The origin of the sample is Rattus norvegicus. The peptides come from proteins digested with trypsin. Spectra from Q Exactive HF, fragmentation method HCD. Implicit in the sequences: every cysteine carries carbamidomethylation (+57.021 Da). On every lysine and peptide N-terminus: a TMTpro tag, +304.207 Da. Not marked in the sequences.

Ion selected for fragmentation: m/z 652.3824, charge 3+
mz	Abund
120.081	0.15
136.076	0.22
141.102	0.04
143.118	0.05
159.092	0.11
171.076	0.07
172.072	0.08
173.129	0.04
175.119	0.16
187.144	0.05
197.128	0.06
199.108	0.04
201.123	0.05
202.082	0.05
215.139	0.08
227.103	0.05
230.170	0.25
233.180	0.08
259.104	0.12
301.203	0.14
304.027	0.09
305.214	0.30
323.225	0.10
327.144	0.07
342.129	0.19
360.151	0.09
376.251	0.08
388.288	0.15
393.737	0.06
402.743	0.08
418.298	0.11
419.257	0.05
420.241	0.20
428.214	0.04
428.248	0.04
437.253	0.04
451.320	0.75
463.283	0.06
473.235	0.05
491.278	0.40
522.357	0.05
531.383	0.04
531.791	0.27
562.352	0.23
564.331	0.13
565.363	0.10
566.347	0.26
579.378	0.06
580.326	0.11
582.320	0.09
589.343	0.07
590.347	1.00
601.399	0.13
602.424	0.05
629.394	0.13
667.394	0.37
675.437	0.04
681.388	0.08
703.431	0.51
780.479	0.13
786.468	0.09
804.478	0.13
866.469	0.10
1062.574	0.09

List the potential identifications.
DAVITSNGLLTDK - 0.99

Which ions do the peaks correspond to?
451.320: y(1)
566.347: y(2)
667.394: y(3)
780.479: y(4)
420.241: b(1)
491.278: b(2)
590.347: b(3)
703.431: b(4)
804.478: b(5)
1062.574: b(8)
786.468: b(5)-H2O
463.283: a(2)
562.352: a(3)
675.437: a(4)
172.072: int. NG
187.144: int. IT-CO
197.128: int. IT-H2O
202.082: int. SN
215.139: int. IT
259.104: int. SNG
360.151: int. TSNG
305.214: tag ion

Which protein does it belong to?
Alpha-aminoadipic semialdehyde synthase, mitochondrial (Aass, A2VCW9), residues 446 to 458.

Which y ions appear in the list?
y1, y2, y3 and y4.